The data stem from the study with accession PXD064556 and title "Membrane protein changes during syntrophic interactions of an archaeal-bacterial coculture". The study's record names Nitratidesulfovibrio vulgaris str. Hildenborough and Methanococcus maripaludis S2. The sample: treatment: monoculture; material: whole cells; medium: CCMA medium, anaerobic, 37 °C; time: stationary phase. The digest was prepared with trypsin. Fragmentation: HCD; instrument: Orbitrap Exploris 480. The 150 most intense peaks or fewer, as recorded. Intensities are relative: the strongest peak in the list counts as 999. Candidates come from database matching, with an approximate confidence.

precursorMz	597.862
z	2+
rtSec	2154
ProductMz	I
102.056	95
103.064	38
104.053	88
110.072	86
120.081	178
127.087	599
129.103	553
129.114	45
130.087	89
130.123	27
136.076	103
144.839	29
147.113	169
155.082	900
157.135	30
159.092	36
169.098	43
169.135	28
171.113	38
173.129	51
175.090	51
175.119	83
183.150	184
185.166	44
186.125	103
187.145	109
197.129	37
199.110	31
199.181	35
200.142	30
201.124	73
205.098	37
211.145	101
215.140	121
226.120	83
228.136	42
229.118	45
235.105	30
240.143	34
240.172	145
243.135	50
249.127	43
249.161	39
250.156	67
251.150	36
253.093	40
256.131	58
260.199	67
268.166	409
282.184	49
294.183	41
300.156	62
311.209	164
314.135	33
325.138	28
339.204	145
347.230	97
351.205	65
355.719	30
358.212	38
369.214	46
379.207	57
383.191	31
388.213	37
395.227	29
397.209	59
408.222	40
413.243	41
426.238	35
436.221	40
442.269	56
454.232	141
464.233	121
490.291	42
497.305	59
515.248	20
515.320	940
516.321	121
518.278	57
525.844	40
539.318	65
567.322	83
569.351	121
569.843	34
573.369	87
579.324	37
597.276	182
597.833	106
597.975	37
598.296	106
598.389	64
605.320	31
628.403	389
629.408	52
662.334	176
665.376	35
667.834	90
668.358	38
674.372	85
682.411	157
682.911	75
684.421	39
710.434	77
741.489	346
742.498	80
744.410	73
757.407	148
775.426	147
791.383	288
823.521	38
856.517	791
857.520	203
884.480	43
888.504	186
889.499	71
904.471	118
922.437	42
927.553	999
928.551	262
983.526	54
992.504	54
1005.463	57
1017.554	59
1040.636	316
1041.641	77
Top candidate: GPLADILPASLK [0.99]
Modifications: none | Theoretical neutral mass: 1193.7020 Da | Cleavages seen: 10 of 11 | Protein's organism: Methanococcus maripaludis | Precursor neutral mass: 1193.709 Da | Peptide ends: one end was not made by the enzyme
Ions assigned: 127.09: a2, 129.10: y1-H2O, 130.09: y1-NH3, 147.11: y1, 155.08: b2, 169.10: internal PA, 173.13: internal SL-CO, 183.15: internal PL-CO, 201.12: internal SL, 211.15: internal PL, 229.12: internal DI, 240.17: a3, 250.16: b3-H2O, 256.13: internal PAS, 260.20: y2, 268.17: b3, 282.18: internal PLA, 300.16: internal LAD, 311.21: a4, 339.20: b4, 347.23: y3, 369.21: internal LPAS, 397.21: internal PLAD, 413.24: internal LADI, 426.24: a5, 436.22: b5-H2O, 454.23: b5, 497.31: y5-H2O, 515.32: y5, 516.32: y5 M+1, 539.32: a6, 567.32: b6, 569.35: y11^2, 628.40: y6, 629.41: y6 M+1, 741.49: y7, 742.50: y7 M+1, 856.52: y8, 857.52: y8 M+1, 927.55: y9, 928.55: y9 M+1, 1040.64: y10, 1041.64: y10 M+1